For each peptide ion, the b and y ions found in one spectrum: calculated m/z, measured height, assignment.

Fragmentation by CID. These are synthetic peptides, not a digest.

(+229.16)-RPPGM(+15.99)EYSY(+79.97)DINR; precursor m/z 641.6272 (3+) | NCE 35
289.162 7 y2+
290.692 1 b3++
319.203 5 b4++
386.271 13 b1+
392.720 3 b5++
402.246 49 y3+
424.171 2 y6++
457.242 16 b6++
483.324 1 b2+
505.703 4 y7++
517.273 2 y4+
538.773 11 b7++
580.377 1 b3+
582.289 6 b8++
672.252 2 y10++
703.804 5 b9++
720.779 5 y11++
760.303 8 y5+
761.318 100 b10++
769.305 7 y12++
817.860 15 b11++
847.335 14 y6+
874.881 20 b12++
913.476 2 b6+
1010.398 13 y7+
1139.441 1 y8+

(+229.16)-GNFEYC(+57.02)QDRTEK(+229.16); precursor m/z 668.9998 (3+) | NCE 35
287.192 5 b1+
376.276 36 y1+
381.737 100 y4++
401.235 12 b2+
439.251 6 y5++
503.280 8 y6++
505.318 25 y2+
548.303 18 b3+
583.295 5 y7++
606.366 50 y3+
664.827 1 y8++
677.346 61 b4+
700.317 18 b9++
729.348 7 y9++
750.841 6 b10++
762.467 12 y4+
802.882 14 y10++
815.362 38 b11++
840.409 33 b5+
859.904 10 y11++
1000.440 11 b6+
1128.498 5 b7+
1165.583 2 y7+
1243.525 38 b8+
1328.647 2 y8+

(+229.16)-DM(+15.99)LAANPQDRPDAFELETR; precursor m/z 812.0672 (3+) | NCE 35
276.167 33 y2+
518.293 22 y4+
617.315 78 y10++
785.380 100 b12++
861.434 11 b6+
865.441 44 y7+
958.487 22 b7+
1077.521 11 y9+
1080.017 89 b17++
1201.572 11 b9+